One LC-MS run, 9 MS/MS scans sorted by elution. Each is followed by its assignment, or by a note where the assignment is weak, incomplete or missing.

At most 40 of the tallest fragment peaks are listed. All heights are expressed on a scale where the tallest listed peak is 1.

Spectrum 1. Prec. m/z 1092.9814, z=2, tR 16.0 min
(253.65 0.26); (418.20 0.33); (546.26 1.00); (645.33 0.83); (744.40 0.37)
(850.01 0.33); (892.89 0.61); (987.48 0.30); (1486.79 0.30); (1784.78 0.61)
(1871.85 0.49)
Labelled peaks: y(3) 418.20 | y(5) 546.26 | y(6) 645.33 | y(7) 744.40 | y(9) 987.48 | y(16) 1784.78 | y(16)^2 892.89
Likeliest peptide: NAQSPNNDNDQNEVVGANER
Confidence in the match: 90%
Formula: C84H133N31O38
Theoretical neutral mass: 2183.9428 Da
Mass error: +2.5 ppm
Explained intensity: 75%

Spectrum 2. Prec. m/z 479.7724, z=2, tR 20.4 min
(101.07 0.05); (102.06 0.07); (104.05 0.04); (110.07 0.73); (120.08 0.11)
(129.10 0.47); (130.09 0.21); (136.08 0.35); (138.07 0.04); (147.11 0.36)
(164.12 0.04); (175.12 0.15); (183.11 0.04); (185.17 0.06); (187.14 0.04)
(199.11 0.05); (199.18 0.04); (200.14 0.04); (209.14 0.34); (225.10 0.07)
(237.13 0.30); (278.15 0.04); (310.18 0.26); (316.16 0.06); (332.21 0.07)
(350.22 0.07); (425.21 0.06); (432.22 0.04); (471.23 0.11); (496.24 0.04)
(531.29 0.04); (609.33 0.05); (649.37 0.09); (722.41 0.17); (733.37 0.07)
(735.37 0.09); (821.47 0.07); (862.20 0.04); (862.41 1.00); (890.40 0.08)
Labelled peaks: y(1) 147.11 | y(2) 310.18 | y(3) 425.21 | y(4) 496.24 | y(5) 609.33 | y(6) 722.41 | y(7) 821.47 | b(2) 237.13 | b(3) 350.22 | b(6) 649.37 | y(1)-H2O 129.10 | y(1)-NH3 130.09 | b(3)-H2O 332.21 | a(2) 209.14 | Imm-H 110.07 | Imm-Y 136.08
Likeliest peptide: HVILADYK
Confidence in the match: 99%
Formula: C45H71N11O12
Theoretical neutral mass: 957.5284 Da
Mass error: +2.0 ppm
Explained intensity: 60%

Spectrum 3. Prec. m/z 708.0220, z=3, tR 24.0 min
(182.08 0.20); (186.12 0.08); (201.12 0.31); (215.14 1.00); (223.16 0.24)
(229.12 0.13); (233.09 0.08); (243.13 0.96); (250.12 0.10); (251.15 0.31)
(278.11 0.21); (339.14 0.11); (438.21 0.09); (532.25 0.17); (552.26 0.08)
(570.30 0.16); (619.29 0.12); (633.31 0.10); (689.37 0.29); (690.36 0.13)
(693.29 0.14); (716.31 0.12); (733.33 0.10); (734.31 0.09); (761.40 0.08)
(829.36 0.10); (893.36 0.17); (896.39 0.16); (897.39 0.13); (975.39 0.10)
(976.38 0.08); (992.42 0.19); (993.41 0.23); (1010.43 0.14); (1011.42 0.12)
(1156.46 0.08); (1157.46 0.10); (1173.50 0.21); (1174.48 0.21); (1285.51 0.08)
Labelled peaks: y(5) 633.31 | y(6) 761.40 | b(2) 251.15 | b(5) 570.30 | a(2) 223.16
Likeliest peptide: HLGVYINNADTYKEEVEK
Confidence in the match: 60%

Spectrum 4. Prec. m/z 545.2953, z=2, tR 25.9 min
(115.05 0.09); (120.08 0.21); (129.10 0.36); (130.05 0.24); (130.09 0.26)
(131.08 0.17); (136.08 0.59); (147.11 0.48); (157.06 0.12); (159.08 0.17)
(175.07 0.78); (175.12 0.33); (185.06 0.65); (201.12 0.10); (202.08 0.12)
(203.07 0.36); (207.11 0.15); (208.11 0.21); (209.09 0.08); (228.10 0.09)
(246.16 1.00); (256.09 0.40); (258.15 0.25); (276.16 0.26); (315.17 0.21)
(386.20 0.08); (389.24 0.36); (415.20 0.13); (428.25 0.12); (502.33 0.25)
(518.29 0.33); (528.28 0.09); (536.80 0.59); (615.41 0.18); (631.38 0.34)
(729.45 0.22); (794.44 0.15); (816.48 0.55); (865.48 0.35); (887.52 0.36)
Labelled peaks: y(1) 147.11 | y(2) 276.16 | y(3) 389.24 | y(4) 502.33 | y(5) 615.41 | y(6) 729.45 | y(7) 816.48 | y(8) 887.52 | b(2) 203.07 | y(1)-H2O 129.10 | y(1)-NH3 130.09 | y(2)-H2O 258.15 | b(2)-H2O 185.06 | b(3)-H2O 256.09 | a(2) 175.07 | internal SA-CO 131.08 | internal SA 159.08 | internal SN 202.08 | internal SNL 315.17 | internal ASNL 386.20 | internal SNLL 428.25
Likeliest peptide: DSASNLLLEK
Confidence in the match: 99%
Formula: C46H80N12O18
Theoretical neutral mass: 1088.5714 Da
Mass error: +4.3 ppm
Explained intensity: 56%

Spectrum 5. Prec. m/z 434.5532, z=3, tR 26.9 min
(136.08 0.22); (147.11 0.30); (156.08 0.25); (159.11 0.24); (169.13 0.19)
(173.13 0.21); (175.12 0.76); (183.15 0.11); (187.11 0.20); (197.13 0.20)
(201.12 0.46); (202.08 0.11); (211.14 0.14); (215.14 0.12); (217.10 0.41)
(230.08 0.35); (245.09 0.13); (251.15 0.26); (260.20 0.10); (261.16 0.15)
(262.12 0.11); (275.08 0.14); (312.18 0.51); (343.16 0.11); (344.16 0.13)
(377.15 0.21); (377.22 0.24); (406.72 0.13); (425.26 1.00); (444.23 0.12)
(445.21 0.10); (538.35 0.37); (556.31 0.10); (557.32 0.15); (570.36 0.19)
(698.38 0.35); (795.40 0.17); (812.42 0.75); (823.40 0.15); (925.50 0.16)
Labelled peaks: y(1) 175.12 | y(2) 312.18 | y(3) 425.26 | y(4) 538.35 | y(5) 698.38 | y(6) 812.42 | y(6)^2 406.72 | y(7) 925.50 | b(2) 262.12 | b(3) 377.15 | y(6)-NH3 795.40 | b(2)-NH3 245.09 | internal ND-CO 202.08 | internal ND 230.08 | internal LH 251.15 | internal NC[+57.0215] 275.08
Likeliest peptide: FNDINC[+57.0215]ILHR
Confidence in the match: 99%
Formula: C56H88N18O16S
Theoretical neutral mass: 1300.6346 Da
Mass error: +2.4 ppm
Explained intensity: 55%

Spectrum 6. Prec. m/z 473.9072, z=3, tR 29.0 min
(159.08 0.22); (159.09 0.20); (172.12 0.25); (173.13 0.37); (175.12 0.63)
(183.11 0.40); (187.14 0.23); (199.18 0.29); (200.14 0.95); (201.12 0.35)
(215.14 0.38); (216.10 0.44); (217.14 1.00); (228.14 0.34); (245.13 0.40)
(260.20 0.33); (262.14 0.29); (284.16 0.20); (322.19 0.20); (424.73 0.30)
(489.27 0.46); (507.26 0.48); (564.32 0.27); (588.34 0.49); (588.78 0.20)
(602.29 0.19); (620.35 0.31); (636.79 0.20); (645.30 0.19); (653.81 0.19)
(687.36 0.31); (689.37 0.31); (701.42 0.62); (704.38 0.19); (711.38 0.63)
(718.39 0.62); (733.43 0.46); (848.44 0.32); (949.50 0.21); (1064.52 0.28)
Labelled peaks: y(1) 175.12 | y(2) 322.19 | y(4) 564.32 | y(5) 711.38 | y(6) 848.44 | y(6)^2 424.73 | y(7) 949.50 | y(8) 1064.52 | y(10)^2 653.81 | b(2) 228.14 | y(10)-NH3^2 645.30 | a(2) 200.14
Likeliest peptide: LNQDTHFELFR
Confidence in the match: 99%
Formula: C64H94N18O19
Theoretical neutral mass: 1418.6943 Da
Mass error: +3.9 ppm
Explained intensity: 31%

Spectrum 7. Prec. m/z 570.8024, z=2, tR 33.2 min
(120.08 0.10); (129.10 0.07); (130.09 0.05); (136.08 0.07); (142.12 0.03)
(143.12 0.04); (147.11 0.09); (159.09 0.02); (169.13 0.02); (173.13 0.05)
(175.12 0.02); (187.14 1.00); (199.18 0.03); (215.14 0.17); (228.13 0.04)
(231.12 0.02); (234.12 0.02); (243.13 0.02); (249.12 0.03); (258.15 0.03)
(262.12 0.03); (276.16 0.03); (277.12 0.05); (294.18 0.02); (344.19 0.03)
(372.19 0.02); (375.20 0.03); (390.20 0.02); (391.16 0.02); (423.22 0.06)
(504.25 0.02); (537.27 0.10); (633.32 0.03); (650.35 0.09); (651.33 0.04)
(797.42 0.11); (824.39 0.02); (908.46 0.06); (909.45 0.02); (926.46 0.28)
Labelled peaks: y(1) 147.11 | y(2) 276.16 | y(3) 423.22 | y(4) 537.27 | y(5) 650.35 | y(6) 797.42 | y(7) 926.46 | b(2) 215.14 | b(3) 344.19 | y(1)-H2O 129.10 | y(1)-NH3 130.09 | y(2)-H2O 258.15 | y(7)-H2O 908.46 | a(2) 187.14 | internal IN 228.13 | internal NF-CO 234.12 | internal IE 243.13 | internal EF-CO 249.12 | internal NF 262.12 | internal EF 277.12 | internal IEF-H2O 372.19 | internal FIN 375.20 | internal IEF 390.20 | internal NFE 391.16 | internal EFIN 504.25 | Imm-F 120.08
Likeliest peptide: TIEFINFEK
Confidence in the match: 99%
Formula: C54H81N11O16
Theoretical neutral mass: 1139.5863 Da
Mass error: +3.5 ppm
Explained intensity: 86%

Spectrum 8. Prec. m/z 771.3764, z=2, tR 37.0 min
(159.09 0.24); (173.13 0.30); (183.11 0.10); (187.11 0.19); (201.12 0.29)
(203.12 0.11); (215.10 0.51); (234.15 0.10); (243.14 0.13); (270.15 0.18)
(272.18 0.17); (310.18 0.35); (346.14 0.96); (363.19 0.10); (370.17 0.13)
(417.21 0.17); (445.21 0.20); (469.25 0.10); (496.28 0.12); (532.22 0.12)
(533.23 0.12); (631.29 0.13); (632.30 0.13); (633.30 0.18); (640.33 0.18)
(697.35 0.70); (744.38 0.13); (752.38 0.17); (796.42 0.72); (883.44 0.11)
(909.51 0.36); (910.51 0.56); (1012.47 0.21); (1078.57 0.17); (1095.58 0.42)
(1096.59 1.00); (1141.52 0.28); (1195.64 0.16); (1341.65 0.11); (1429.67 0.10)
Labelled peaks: y(2) 234.15 | y(3) 363.19 | y(6) 752.38 | y(7) 883.44 | y(8) 1012.47 | y(9) 1141.52 | y(11) 1341.65 | b(2) 201.12 | b(2)-H2O 183.11 | b(3)-H2O 270.15 | a(2) 173.13
Likeliest peptide: ISSLEEMFEIESK
Confidence in the match: 99%
Formula: C67H108N14O25S
Theoretical neutral mass: 1540.7331 Da
Mass error: +3.4 ppm
Explained intensity: 19%
Further peaks fit a co-eluting peptide: VDMVWIVGGSSVYK (2+, m/z 770.40): b(2) 215.10 | y(2) 310.18 | b(3) 346.14 | b(4) 445.21 | y(4) 496.28 | y(6) 640.33 | y(7) 697.35 | b(6) 744.38 | y(8) 796.42 | y(9) 909.51

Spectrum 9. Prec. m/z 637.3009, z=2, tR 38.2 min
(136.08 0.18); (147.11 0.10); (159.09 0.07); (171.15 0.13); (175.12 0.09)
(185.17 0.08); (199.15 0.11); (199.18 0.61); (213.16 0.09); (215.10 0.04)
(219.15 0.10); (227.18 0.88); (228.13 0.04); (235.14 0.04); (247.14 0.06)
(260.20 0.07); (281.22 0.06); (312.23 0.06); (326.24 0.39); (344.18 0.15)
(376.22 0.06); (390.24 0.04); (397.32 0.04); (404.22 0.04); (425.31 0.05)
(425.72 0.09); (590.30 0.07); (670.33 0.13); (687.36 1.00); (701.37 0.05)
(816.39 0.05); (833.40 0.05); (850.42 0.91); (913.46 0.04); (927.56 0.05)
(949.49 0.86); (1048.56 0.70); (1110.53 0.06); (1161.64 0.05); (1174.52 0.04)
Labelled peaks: y(1) 147.11 | y(5) 701.37 | y(6) 816.39 | y(9) 1174.52 | y(9)-CH4SO 1110.53 | Imm-W 159.09
Likeliest peptide: VGDWDLM[+15.9949]FFK
Confidence in the match: 90%
Formula: C61H84N12O16S
Theoretical neutral mass: 1272.5849 Da
Mass error: +1.8 ppm
Explained intensity: 5%
Further peaks fit a co-eluting peptide: LLVVYPWTQR (2+, m/z 637.87): y(1) 175.12 | b(2) 227.18 | b(3) 326.24 | y(3) 404.22 | b(4) 425.31 | y(4) 590.30 | y(5) 687.36 | y(6) 850.42 | y(7) 949.49 | y(8) 1048.56 | y(9) 1161.64

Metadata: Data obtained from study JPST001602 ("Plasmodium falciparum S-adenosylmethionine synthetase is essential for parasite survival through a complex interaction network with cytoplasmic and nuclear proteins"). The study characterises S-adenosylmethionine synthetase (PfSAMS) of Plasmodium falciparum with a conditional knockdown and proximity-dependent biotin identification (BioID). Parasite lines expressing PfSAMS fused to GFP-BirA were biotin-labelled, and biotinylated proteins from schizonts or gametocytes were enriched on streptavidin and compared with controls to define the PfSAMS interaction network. Protein cleavage by trypsin. Precursors were fragmented using HCD.